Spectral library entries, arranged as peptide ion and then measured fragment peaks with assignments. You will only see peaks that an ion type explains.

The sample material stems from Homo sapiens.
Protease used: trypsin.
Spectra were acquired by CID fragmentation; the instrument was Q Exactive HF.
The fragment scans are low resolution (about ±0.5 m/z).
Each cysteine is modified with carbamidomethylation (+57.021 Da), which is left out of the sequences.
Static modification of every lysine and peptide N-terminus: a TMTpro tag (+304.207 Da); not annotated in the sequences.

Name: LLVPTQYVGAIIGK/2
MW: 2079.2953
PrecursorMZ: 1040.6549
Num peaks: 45
390.4 7 a1
418.3 26 b1
419.2 1 b1 13C
451.4 4 y1
503.3 3 a2
508.3 16 y2
509.2 3 y2 13C
531.4 36 b2
532.3 5 b2 13C
602.5 6 a3
621.4 18 y3
622.4 2 y3 13C
630.4 76 b3
631.4 9 b3 13C
734.5 9 y4
735.5 1 y4 13C
805.6 4 y5
828.5 2 b5
862.6 21 y6
863.6 4 y6 13C
956.6 5 b6
961.7 9 y7
962.6 2 y7 13C
1119.7 6 b7
1124.8 7 y8
1125.8 2 y8 13C
1218.7 11 b8
1219.7 3 b8 13C
1252.8 2 y9
1275.7 3 b9
1346.8 8 b10
1347.7 2 b10 13C
1353.7 3 y10
1432.8 4 y11-H2O
1450.8 100 y11
1451.8 30 y11 13C
1459.9 12 b11
1460.9 4 b11 13C
1549.9 11 y12
1550.9 4 y12 13C
1573.0 11 b12
1574.0 4 b12 13C
1630.0 3 b13
1663.0 8 y13
1664.0 4 y13 13C
Match confidence: very strong

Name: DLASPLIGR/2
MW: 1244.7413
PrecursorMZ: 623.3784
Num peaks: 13
420.2 65 b1
533.3 15 b2
604.3 20 b3
614.5 77 precursor-H2O^2
642.4 13 y6
673.4 27 b4-H2O
691.4 37 b4
713.4 22 y7
826.5 100 y8
827.5 17 y8 13C
901.5 30 b6
1014.6 14 b7
1071.6 11 b8
Match confidence: very strong

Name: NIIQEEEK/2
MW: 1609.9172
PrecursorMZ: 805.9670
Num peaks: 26
419.3 43 b1
451.3 45 y1
504.5 20 a2
532.3 49 b2
562.3 10 y2-H2O
580.4 40 y2
617.4 9 a3
645.4 63 b3
709.4 41 y3
710.3 12 y3 13C
773.6 68 b4
774.5 13 b4 13C
797.2 100 precursor-H2O^2
820.4 10 y4-H2O
838.5 32 y4
902.5 39 b5
949.6 30 y5-NH3
966.5 49 y5
967.5 16 y5 13C
1031.6 36 b6
1032.5 10 b6 13C
1079.6 64 y6
1080.5 14 y6 13C
1160.6 53 b7
1161.6 11 b7 13C
1192.6 35 y7
Match confidence: very strong

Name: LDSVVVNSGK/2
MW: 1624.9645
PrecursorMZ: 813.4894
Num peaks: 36
390.3 11 a1
418.2 30 b1
451.3 27 y1
508.3 31 y2
533.3 100 b2
534.3 10 b2 13C
592.3 6 a3
595.4 43 y3
596.4 8 y3 13C
620.3 35 b3
621.5 6 b3 13C
691.4 22 a4 or y4-H2O
701.4 17 b4-H2O
709.4 83 y4
710.3 14 y4 13C
719.4 73 b4
720.4 18 b4 13C
790.5 19 a5 or y5-H2O
791.4 20 y5-NH3
792.3 13 y5-NH3 13C
804.8 94 precursor-H2O^2
808.5 11 y5
818.5 27 b5
907.6 76 y6
908.5 9 y6 13C
917.6 70 b6
918.6 12 b6 13C
1006.6 13 y7
1031.6 35 b7
1032.6 8 b7 13C
1093.6 90 y8
1094.6 25 y8 13C
1118.6 13 b8
1175.6 7 b9
1208.6 38 y9
1209.7 8 y9 13C
Match confidence: very strong

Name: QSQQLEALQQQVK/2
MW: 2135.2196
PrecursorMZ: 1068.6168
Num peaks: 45
433.3 28 b1
451.4 82 y1
452.3 10 y1 13C
520.4 9 b2
550.4 40 y2
630.3 13 b3-H2O
648.3 24 b3
661.4 15 y3-NH3
678.4 22 y3
776.4 48 b4
788.5 12 y4-H2O
789.5 22 y4-NH3
806.4 31 y4
861.4 8 a5
889.5 52 b5
890.3 17 b5 13C
916.6 17 y5-H2O
917.5 28 y5-NH3
934.5 63 y5
935.5 10 y5 13C
1018.5 100 b6
1019.6 27 b6 13C
1047.6 59 y6
1048.5 9 y6 13C
1059.9 52 precursor-H2O^2
1089.6 59 b7
1090.5 9 b7 13C
1118.7 62 y7
1119.7 19 y7 13C
1202.6 81 b8
1203.7 19 b8 13C
1229.7 10 y8-H2O
1247.7 44 y8
1248.7 13 y8 13C
1330.7 52 b9
1331.7 9 b9 13C
1360.7 28 y9
1458.8 32 b10
1459.7 8 b10 13C
1488.8 13 y10
1586.8 27 b11
1668.8 8 b12-NH3
1685.8 56 b12
1686.8 34 b12 13C
1703.9 24 y12
Match confidence: very strong